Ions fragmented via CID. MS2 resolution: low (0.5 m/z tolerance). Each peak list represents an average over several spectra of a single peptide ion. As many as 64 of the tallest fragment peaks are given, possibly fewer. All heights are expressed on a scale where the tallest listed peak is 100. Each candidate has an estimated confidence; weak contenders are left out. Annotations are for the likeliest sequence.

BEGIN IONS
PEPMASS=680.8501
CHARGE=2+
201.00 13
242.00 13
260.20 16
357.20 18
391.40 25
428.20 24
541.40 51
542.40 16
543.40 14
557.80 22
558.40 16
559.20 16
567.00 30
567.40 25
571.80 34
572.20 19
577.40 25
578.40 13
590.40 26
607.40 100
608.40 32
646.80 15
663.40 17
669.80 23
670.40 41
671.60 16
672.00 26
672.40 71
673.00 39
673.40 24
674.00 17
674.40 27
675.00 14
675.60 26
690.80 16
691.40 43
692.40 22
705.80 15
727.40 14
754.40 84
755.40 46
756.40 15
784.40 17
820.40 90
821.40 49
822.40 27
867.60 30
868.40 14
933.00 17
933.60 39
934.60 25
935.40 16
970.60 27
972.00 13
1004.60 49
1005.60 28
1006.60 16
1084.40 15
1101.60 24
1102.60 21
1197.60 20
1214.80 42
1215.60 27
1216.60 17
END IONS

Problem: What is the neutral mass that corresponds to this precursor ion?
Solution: Multiplying (m/z − 1.00728) by 2 gives a neutral mass of 1359.686 Da.

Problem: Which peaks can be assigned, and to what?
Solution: 260.20 -> y2+, 357.20 -> b3+, 391.40 -> y3+, 428.20 -> b4+, 541.40 -> b5+, 542.40 -> b5+ 13C, 567.00 -> y9++, 577.40 -> y4+, 670.40 -> b6+, 671.60 -> b6+ 13C, 672.00 -> p-H2O++, 674.40 -> y5-NH3+, 691.40 -> y5+, 692.40 -> y5+ 13C, 784.40 -> b7+, 820.40 -> y6+, 821.40 -> y6+ 13C, 933.60 -> y7+, 934.60 -> y7+ 13C, 970.60 -> b8+, 1004.60 -> y8+, 1005.60 -> y8+ 13C, 1101.60 -> b9+, 1197.60 -> b10-NH3+, 1214.80 -> b10+

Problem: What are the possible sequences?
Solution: DLQALENWMLK (firm)

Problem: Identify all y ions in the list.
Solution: y2, y3, y4, y5, y6, y7, y8 and y9.

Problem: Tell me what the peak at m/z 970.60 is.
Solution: m/z 970.60 is due to b8+, that is, the first 8 residues (DLQALENW), charge 1+.

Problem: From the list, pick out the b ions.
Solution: b3, b4, b5, b6, b7, b8, b9 and b10.